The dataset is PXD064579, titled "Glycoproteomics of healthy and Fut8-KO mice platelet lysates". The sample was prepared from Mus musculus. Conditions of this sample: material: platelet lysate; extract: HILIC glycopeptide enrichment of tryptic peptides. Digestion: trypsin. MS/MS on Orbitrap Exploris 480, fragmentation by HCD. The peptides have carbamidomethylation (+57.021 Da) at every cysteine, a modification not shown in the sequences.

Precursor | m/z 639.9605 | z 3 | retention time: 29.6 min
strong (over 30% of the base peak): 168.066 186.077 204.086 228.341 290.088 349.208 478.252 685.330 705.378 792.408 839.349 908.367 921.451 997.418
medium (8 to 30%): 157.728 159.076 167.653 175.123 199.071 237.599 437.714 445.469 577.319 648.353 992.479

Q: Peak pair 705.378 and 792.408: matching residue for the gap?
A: The gap is 87.030, which matches serine (S), residue mass 87.032.

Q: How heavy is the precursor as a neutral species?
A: 1916.860 Da, calculated as (m/z − 1.00728) × 3.

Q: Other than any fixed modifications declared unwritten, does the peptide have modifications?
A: No, nothing to report.

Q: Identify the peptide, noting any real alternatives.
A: GIGHEESESAESGAVETTK
Estimated probability: 99%
Other possibilities: none

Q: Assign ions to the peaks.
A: int. SA = 159.076 | y3 = 349.208 | y4 = 478.252 | y5 = 577.319 | y6 = 648.353 | y7 = 705.378 | y8 = 792.408 | b8 = 839.349 | b9-18 = 908.367 | y9 = 921.451 | y10 = 992.479 | b10 = 997.418

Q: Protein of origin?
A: Interferon-gamma-inducible GTPase 10 (Gm12250, Q0GUM3), residues 90 to 108.